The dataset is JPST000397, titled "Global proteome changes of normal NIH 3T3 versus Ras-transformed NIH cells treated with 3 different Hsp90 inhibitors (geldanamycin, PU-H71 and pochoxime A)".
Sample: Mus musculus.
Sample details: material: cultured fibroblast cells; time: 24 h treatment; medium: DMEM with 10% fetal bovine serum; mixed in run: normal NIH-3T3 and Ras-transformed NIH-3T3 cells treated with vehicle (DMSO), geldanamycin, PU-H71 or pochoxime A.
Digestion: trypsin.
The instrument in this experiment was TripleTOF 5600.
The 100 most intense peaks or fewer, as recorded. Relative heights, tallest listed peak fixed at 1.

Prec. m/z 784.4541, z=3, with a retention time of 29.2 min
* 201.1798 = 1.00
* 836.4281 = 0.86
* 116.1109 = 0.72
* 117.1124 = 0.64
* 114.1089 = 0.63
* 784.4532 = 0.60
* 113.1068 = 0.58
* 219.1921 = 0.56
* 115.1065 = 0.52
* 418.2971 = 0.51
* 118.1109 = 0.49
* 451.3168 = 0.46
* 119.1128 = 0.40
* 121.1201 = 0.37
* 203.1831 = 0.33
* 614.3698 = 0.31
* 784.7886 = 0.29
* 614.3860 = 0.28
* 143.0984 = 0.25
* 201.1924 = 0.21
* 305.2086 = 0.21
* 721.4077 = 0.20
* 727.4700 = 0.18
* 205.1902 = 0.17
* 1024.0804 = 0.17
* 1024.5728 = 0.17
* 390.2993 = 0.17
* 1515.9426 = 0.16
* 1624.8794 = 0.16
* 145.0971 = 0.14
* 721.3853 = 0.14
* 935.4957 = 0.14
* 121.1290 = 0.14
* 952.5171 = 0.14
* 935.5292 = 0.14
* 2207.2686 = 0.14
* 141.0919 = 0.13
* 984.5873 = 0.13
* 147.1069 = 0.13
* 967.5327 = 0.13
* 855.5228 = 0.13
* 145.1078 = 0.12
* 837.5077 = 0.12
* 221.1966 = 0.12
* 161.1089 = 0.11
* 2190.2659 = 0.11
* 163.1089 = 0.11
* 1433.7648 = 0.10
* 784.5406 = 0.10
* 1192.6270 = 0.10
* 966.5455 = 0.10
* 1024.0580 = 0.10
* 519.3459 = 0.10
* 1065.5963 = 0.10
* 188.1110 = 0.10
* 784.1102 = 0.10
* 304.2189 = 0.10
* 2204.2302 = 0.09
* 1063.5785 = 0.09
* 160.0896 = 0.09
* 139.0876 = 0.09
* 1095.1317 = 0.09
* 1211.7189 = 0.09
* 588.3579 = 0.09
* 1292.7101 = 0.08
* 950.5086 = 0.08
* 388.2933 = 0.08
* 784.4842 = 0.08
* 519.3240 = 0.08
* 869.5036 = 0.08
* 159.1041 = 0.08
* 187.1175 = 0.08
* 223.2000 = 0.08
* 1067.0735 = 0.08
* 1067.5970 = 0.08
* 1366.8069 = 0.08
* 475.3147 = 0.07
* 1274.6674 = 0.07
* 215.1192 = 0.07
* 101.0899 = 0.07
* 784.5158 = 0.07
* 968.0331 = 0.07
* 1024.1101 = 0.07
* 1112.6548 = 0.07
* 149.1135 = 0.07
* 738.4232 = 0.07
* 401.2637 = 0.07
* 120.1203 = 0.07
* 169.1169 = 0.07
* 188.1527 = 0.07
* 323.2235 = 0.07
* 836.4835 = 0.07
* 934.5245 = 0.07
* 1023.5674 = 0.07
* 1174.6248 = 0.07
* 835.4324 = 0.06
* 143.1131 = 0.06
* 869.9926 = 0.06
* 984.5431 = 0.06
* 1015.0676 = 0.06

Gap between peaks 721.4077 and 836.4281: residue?
It works out to 115.0204, which fits aspartate (D) (residue mass 115.0269).

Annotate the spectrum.
836.43 b5
116.11 reporter ion
117.11 reporter ion
114.11 reporter ion
784.45 parent(3+)
113.11 reporter ion
115.11 reporter ion
418.30 b1
118.11 reporter ion
451.32 y1
119.11 reporter ion
121.12 reporter ion
614.39 y2
721.41 b4
727.47 y3
390.30 a1
1515.94 y7
1624.88 b9
935.50 b6
967.53 y11(2+)
855.52 y4
837.51 y4-H2O
966.55 y5-H2O
519.35 b2
588.36 b3-H2O
869.50 b10(2+)
968.03 y11(2+) isotope
120.12 reporter ion

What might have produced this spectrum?
* [+304.2054]-LTSDDVK[+304.2054]EQIYK[+304.2054]	very strong, 99%

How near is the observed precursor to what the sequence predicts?
The error is -4.6 ppm relative to the theoretical m/z of 784.4577.